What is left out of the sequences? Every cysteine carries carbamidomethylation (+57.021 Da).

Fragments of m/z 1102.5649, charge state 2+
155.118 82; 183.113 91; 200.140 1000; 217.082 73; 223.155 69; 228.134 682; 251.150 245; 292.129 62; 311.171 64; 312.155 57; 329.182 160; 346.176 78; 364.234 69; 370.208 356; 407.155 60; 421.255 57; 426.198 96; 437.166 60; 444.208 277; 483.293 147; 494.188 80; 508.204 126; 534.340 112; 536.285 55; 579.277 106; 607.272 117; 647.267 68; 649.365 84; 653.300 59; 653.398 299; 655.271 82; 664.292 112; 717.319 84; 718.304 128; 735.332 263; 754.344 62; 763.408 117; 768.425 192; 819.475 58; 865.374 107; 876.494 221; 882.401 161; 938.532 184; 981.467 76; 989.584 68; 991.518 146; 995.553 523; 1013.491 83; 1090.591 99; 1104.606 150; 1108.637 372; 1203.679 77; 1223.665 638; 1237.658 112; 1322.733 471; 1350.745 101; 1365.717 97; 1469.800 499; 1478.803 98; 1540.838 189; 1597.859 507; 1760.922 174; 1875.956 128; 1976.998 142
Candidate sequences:
1. NITDYGAFVDLGGIDGLLHIT: 0.99
Theoretical neutral mass: 2203.1161 Da
Precursor mass error: -0.4 ppm
Intensity explained: 80%
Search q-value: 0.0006
Protein match: 30S ribosomal protein S1 (rpsA, Q0KDH6)
Residues: 206-226
Protein's organism: Cupriavidus necator
Order taken from the database: N1-I2, G13-I14, G16-L17, H19-T21
Peaks accounted for:
155.118 82 n/a; 183.113 91 n/a; 200.140 1000 a2; 217.082 73 int(TD); 223.155 69 int(LH-CO); 228.134 682 b2; 251.150 245 int(LH); 292.129 62 int(YGA); 311.171 64 b3-H2O; 312.155 57 b3-NH3; 329.182 160 b3; 346.176 78 n/a; 364.234 69 int(LLH); 370.208 356 y3; 407.155 60 int(DYGA); 421.255 57 int(GLLH); 426.198 96 b4-H2O; 437.166 60 int(TDYG); 444.208 277 b4; 483.293 147 y4; 494.188 80 n/a; 508.204 126 n/a; 534.340 112 n/a; 536.285 55 n/a; 579.277 106 a5; 607.272 117 b5; 647.267 68 b6-NH3; 649.365 84 n/a; 653.300 59 n/a; 653.398 299 y6; 655.271 82 n/a; 664.292 112 b6; 717.319 84 b7-H2O; 718.304 128 b7-NH3; 735.332 263 b7; 754.344 62 n/a; 763.408 117 n/a; 768.425 192 y7; 819.475 58 n/a; 865.374 107 b8-NH3; 876.494 221 n/a; 882.401 161 b8; 938.532 184 y9; 981.467 76 b9; 989.584 68 n/a; 991.518 146 n/a; 995.553 523 y10; 1013.491 83 n/a; 1090.591 99 n/a; 1104.606 150 n/a; 1108.637 372 y11; 1203.679 77 n/a; 1223.665 638 y12; 1237.658 112 n/a; 1322.733 471 y13; 1350.745 101 n/a; 1365.717 97 n/a; 1469.800 499 y14; 1478.803 98 n/a; 1540.838 189 y15; 1597.859 507 y16; 1760.922 174 y17; 1875.956 128 y18; 1976.998 142 y19

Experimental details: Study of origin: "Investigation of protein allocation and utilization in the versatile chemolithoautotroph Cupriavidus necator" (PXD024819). The sample derives from Cupriavidus necator H16. The sample: strain: H16 (DSM 428); genome: GCA_000009285.2; material: whole cells; setting: chemostat steady state; medium: minimal medium, ammonium limitation (fructose carbon source); dilution rate: 0.20 per hour. Digested with trypsin. Fragmentation by HCD; spectra measured on Q Exactive HF.